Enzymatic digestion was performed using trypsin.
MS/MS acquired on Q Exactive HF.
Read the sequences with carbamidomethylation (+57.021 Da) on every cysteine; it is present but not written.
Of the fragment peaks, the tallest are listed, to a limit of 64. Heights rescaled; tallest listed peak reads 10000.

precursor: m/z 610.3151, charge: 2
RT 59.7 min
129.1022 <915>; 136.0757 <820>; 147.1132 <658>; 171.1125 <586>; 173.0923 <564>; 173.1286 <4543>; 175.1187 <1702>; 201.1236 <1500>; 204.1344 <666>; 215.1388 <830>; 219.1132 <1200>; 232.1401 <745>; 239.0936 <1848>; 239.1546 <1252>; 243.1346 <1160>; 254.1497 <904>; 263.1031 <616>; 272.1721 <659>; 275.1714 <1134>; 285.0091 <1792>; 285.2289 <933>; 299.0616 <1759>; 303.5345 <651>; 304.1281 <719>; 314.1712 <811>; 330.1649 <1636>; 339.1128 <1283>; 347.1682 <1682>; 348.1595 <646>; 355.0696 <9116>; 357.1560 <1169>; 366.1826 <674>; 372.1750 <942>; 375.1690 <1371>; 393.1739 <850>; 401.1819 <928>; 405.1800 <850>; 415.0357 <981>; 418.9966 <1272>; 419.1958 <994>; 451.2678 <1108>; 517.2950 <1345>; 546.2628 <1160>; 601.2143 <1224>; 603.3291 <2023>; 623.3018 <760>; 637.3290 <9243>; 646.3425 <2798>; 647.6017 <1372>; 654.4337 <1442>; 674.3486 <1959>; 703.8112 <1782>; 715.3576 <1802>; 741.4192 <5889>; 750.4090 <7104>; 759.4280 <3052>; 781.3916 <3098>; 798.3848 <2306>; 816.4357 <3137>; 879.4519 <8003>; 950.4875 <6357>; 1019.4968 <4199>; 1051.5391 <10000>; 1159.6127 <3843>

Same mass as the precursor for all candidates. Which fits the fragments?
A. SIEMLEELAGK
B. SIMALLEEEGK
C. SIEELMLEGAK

It's A: SIEMLEELAGK. Series b and y, matched ions: 9 for A, 4 for B and 6 for C.

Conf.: confident, 99%
Fragment matches:
y1: 147.11
y2: 204.13
y3: 275.17
y5: 517.30
y6: 646.34
y7: 759.43
y9: 1019.50
b2: 201.12
b3: 330.16
y1-H2O: 129.10
y7-H2O: 741.42
a2: 173.13